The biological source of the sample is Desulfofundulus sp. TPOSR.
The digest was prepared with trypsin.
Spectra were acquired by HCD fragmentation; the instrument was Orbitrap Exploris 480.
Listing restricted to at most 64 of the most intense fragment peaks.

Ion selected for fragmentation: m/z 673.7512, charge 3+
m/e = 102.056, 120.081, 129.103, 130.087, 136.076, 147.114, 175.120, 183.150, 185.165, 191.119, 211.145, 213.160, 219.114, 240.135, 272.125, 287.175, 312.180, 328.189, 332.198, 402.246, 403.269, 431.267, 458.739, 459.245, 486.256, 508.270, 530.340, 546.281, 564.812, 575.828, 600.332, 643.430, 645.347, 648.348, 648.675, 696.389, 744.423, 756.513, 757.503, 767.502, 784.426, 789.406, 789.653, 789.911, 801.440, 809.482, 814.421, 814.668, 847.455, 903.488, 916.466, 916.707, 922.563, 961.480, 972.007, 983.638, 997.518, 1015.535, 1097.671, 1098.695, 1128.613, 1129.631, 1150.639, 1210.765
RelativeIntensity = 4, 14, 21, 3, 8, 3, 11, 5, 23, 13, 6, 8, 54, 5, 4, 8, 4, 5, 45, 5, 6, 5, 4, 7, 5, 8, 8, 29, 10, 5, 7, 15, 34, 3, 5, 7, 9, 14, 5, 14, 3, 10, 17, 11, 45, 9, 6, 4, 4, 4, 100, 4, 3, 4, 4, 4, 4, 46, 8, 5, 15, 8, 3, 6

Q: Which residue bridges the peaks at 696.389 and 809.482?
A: Between the peaks lies a gap of 113.093, matching leucine or isoleucine (L/I), for which the residue mass is 113.084.

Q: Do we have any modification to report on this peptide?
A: No, none.

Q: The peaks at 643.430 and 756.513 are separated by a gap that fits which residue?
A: Gap of 113.083 observed, consistent with residue mass 113.084 for leucine or isoleucine (L/I).

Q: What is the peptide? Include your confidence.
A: KEDLPILINNLIIKLNR (secure, 99%)

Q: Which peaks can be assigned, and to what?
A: 102.06 Imm-E, 175.12 y1, 240.14 b2-H2O, 402.25 y3, 486.26 b4, 530.34 y4, 575.83 b10²⁺, 643.43 y5, 696.39 b6, 756.51 y6, 767.50 y13²⁺, 809.48 b7, 922.56 b8, 983.64 y8, 1097.67 y9, 1150.64 b10, 1210.77 y10

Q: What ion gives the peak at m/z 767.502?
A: For m/z 767.502, the assignment is y13²⁺: the last 13 residues (PILINNLIIKLNR), charge 2+.